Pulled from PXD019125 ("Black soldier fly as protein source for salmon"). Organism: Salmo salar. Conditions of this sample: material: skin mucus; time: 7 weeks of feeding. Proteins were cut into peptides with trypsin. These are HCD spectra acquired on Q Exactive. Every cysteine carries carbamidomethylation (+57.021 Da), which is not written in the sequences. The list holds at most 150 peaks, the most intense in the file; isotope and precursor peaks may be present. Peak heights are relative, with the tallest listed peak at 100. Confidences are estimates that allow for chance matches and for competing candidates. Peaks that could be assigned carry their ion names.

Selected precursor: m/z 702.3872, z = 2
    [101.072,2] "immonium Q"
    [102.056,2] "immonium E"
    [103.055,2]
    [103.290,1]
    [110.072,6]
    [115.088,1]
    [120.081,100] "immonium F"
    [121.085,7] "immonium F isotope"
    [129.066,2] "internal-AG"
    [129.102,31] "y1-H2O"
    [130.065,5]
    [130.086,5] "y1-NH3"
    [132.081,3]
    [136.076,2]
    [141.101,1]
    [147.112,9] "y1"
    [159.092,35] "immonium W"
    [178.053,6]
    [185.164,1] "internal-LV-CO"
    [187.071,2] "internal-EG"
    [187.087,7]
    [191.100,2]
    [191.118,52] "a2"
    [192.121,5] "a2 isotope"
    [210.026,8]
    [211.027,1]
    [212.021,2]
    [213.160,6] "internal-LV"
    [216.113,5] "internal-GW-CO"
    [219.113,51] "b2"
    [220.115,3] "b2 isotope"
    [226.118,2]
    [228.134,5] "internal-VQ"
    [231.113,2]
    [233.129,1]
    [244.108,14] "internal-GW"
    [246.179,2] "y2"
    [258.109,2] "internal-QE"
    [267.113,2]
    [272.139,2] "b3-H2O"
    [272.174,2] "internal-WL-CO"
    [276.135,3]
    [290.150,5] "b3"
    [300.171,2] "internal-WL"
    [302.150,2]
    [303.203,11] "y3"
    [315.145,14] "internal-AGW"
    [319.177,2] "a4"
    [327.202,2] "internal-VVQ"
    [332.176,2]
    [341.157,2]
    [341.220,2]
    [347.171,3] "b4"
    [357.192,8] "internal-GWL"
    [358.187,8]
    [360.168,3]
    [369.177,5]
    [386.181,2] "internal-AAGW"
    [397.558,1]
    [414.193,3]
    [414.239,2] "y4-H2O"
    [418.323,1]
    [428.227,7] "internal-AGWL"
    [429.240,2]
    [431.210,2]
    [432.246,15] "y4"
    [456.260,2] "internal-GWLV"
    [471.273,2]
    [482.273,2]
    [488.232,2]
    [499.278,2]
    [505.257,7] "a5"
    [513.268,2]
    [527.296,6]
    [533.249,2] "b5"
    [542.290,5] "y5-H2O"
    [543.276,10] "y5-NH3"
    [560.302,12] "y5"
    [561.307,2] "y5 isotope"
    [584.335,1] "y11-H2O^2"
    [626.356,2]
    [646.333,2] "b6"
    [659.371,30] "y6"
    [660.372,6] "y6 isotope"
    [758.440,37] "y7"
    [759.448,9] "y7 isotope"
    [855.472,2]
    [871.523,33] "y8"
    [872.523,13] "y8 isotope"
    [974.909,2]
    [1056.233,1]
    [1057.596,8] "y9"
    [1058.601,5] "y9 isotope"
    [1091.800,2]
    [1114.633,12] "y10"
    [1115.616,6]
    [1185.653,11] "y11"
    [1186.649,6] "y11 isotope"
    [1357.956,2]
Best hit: FAAGWLVVQEGVK
Assignment confidence: high, 99%
Modified residues: none; Molecular formula: C67H102N16O17; Calculated mass: 1402.7609 Da; Error: -0.7 ppm; Bonds covered: 11 of 12; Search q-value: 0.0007; Precursor neutral mass: 1402.760 Da; Order not fixed by the main ion series: F1-A2